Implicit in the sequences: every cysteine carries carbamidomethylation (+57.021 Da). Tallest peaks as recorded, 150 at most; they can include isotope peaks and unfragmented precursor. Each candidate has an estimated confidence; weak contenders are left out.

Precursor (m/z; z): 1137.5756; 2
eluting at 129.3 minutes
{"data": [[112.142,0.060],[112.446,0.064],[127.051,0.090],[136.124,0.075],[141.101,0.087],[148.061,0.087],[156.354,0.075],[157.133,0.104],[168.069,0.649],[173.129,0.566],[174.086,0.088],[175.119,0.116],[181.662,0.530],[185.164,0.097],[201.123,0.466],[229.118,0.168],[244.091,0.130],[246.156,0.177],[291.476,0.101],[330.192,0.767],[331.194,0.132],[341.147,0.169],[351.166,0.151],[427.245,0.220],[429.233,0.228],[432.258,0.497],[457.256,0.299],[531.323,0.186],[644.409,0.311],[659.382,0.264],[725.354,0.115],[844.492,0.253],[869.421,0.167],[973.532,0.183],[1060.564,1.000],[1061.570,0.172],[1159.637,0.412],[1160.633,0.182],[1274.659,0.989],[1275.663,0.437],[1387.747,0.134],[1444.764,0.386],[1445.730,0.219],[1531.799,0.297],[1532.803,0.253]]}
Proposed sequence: SIEVANESGIDVSEAELVSVAR (confidence 99%)
Modifications: none; Elemental formula: C95H160N26O38; Monoisotopic mass: 2273.1387 Da; Matched intensity: 63%; Cleavages seen: 15 of 21; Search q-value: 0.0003; From protein: Endoribonuclease YbeY (ybeY, P9WGX9); Taxon: Mycobacterium tuberculosis; Precursor neutral mass: 2273.137 Da; Order not fixed by the main ion series: S1-I2, E3-V4, A5-E7, A15-E16, S19-V20
Annotation: 173.13 (a2), 175.12 (y1), 201.12 (b2), 229.12 (int(EV)), 244.09 (int(NE)), 246.16 (y2), 429.23 (b4), 432.26 (y4), 531.32 (y5), 644.41 (y6), 725.35 (b7-H2O), 844.49 (y8), 973.53 (y9), 1060.56 (y10), 1061.57 (y10 isotope), 1159.64 (y11), 1160.63 (y11 isotope), 1274.66 (y12), 1275.66 (y12 isotope), 1387.75 (y13), 1444.76 (y14), 1531.80 (y15), 1532.80 (y15 isotope)

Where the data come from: Source organism: Mycobacterium tuberculosis H37Rv. Cultures induced with anhydrotetracycline 36 h, labelled with azidohomoalanine 12 h; newly synthesized proteins captured on alkyne click-chemistry resin, on-column trypsin digestion; label-free LC-MS/MS on Orbitrap Eclipse. The peptides result from digestion with trypsin. Instrument for these spectra: Orbitrap Eclipse.